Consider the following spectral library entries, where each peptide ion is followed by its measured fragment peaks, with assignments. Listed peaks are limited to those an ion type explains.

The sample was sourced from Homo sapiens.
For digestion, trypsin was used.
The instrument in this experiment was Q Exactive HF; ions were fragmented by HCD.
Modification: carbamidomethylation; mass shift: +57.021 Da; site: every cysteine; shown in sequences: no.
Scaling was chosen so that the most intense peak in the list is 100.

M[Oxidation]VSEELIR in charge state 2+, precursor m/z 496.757
158.092 <5> y1-NH3
175.119 <38> y1
183.113 <8> b2-CH4SO
219.116 <81> a2
247.111 <9> b2
270.145 <4> b3-CH4SO
271.176 <4> y2-NH3
288.203 <10> y2
334.143 <3> b3
346.124 <5> internal SEE
401.287 <14> y3
459.205 <4> internal SEEL
464.759 <14> precursor-CH4SO++
488.244 <3> precursor-NH3++
530.329 <17> y4
659.372 <18> y5
728.397 <6> y6-H2O
746.404 <100> y6
845.474 <12> y7
Posterior probability: 99%

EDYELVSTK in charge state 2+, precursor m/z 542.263
129.102 <27> y1-H2O
130.086 <12> y1-NH3
136.076 <100> imm(Y)
147.113 <26> y1
161.093 <2> internal ST-CO
169.098 <2> internal VS-H2O
171.077 <4> internal ST-H2O
185.166 <3> internal LV-CO
187.108 <10> internal VS
189.087 <2> internal ST
213.161 <3> internal LV
215.140 <5> internal EL-CO
217.082 <8> a2
225.124 <3> internal EL-H2O
227.066 <11> b2-H2O
230.149 <4> y2-H2O
243.134 <4> internal EL
245.077 <10> b2
248.161 <20> y2
265.118 <7> internal YE-CO
293.113 <21> internal YE
317.183 <3> y3-H2O
335.193 <48> y3
390.130 <12> b3-H2O
406.196 <4> internal YEL
408.140 <4> b3
434.261 <26> y4
519.173 <9> b4-H2O
547.345 <28> y5
658.377 <12> y6-H2O
676.388 <23> y6
839.452 <11> y7
954.481 <3> y8
Posterior probability: 99%

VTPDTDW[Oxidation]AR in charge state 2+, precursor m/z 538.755
158.092 <6> y1-NH3
171.113 <10> internal TP-CO
173.128 <64> a2
175.119 <29> y1
181.097 <6> internal TP-H2O
183.113 <7> b2-H2O
185.092 <19> internal PD-CO
199.108 <4> internal TP
201.123 <39> b2
213.087 <28> internal PD
246.156 <3> y2
314.134 <5> internal TPD
429.163 <6> internal PDTD
429.690 <20> y7-H2O++
438.695 <92> y7++
448.229 <23> y3
489.219 <5> y8++
489.721 <5> y8++ M+1
563.257 <9> y4
664.304 <70> y5
761.321 <8> y6-H2O
779.330 <70> y6
859.362 <4> y7-NH3
876.383 <100> y7
Posterior probability: 90%

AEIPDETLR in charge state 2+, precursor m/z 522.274
158.092 <7> y1-NH3
173.092 <30> a2
175.119 <30> y1
183.076 <4> b2-H2O
201.087 <65> b2
365.690 <29> y6++
389.251 <4> y3
518.293 <18> y4
633.320 <16> y5
713.351 <5> y6-NH3
730.372 <100> y6
843.458 <9> y7
Posterior probability: 99%

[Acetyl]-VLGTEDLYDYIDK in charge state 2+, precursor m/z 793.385
129.102 <34> y1-H2O
130.086 <17> y1-NH3
131.081 <9> internal GT-CO
136.076 <57> imm(Y)
141.066 <11> internal GT-H2O
142.086 <21> b1
143.118 <12> internal LG-CO
147.113 <48> y1
159.076 <24> internal GT
171.113 <37> internal LG
201.123 <12> internal DL-CO
203.103 <11> internal TE-CO
213.087 <21> internal TE-H2O
229.118 <16> internal DL
231.098 <16> internal TE
244.130 <8> y2-H2O
245.077 <12> internal ED
245.113 <6> y2-NH3
249.160 <10> internal LY-CO
251.103 <6> internal YD-CO
254.150 <34> internal LGT-H2O
255.170 <63> b2
262.139 <100> y2
270.108 <15> internal GTE-H2O
272.160 <24> internal LGT
277.155 <7> internal LY
279.098 <22> internal YD
288.119 <5> internal GTE
312.191 <43> b3
328.114 <7> internal TED-H2O
346.124 <17> internal TED
358.161 <7> internal EDL
375.223 <44> y3
392.182 <27> internal DLY
395.228 <14> b4-H2O
403.145 <20> internal GTED
413.238 <9> b4
442.161 <18> internal YDY
507.207 <20> internal DLYD
524.274 <7> b5-H2O
538.287 <67> y4
555.244 <8> internal LYDY
628.788 <5> y10-H2O++
629.295 <6> y10-H2O++ M+1
639.301 <11> b6-H2O
653.314 <62> y5
713.841 <10> y12-H2O++
816.376 <86> y6
929.464 <45> y7
1044.488 <71> y8
1155.526 <11> y9-H2O
1173.529 <44> y9
1274.582 <24> y10
1313.587 <29> y11-H2O
1331.599 <70> y11
1426.669 <7> y12-H2O
Posterior probability: 85%